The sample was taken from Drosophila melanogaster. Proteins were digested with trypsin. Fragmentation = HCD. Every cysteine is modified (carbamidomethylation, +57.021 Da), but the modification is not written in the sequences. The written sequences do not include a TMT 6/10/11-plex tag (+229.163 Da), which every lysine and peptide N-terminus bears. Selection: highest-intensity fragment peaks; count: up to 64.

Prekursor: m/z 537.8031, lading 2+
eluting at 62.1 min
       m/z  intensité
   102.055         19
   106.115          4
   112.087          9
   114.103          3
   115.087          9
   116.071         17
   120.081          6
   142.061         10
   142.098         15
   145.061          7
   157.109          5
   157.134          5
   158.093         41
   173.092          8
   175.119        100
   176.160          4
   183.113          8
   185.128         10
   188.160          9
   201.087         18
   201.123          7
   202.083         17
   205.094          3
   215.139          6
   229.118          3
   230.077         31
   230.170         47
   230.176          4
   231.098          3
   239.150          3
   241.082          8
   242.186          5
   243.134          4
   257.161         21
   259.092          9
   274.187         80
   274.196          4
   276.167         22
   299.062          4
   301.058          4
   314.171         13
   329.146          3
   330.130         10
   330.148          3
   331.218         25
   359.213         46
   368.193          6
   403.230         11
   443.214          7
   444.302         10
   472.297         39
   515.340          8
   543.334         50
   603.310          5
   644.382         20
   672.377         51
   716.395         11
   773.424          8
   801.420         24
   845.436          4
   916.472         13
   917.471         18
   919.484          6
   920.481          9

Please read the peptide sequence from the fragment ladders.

A neutral mass of 1073.592 Da follows from the precursor at m/z 537.8031 with charge 2+.

y ladder as read from the C-terminus, with water plus a proton (19.018) as the base:
y1 175.119: +156.101 = R
y2 274.187: +99.068 = V
y3 403.230: +129.043 = E
y5 603.310: +200.080 = perhaps A + E (order unknown)
y6 716.395: +113.085 = L/I
How far from the last y ion to MH+? 358.20 = E with the terminal +229.16

From the N-terminus, the b series, with one proton (1.007) as its origin:
b1 359.213: +358.206 = E with the terminal +229.16
b2 472.297: +113.084 = L/I
b3 543.334: +71.037 = A
b4 672.377: +129.043 = E
b5 801.420: +129.043 = E
Final b -> MH+ less water: 255.17 = perhaps R + V (order unknown)

Match: ELAEEVR, calculated mass 1073.592 Da. The masses do not tell L from I, so that choice is not read from the ladders.

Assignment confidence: very strong, 99%
Explained peaks: {"y1 +R": 175.119, "y2 +V": 274.187, "y3 +E": 403.230, "y5 +AE": 603.310, "y6 +L": 716.395, "b1 +E": 359.213, "b2 +L": 472.297, "b3 +A": 543.334, "b4 +E": 672.377, "b5 +E": 801.420, "y1-H2O": 157.109, "y1-NH3": 158.093, "y2-NH3": 257.161, "a1": 331.218, "a2": 444.302, "a3": 515.340, "a4": 644.382, "a5": 773.424, "internal LA-CO": 157.134, "internal AE-CO": 173.092, "internal LA": 185.128, "internal AE": 201.087, "internal EV-CO": 201.123, "internal EV": 229.118, "internal EE-CO": 231.098, "internal EE-H2O": 241.082, "internal EE": 259.092, "internal LAE": 314.171, "internal AEE": 330.130, "internal LAEE": 443.214, "imm. E": 102.055, "imm. R-NH3": 112.087, "cleaved tag": 230.170}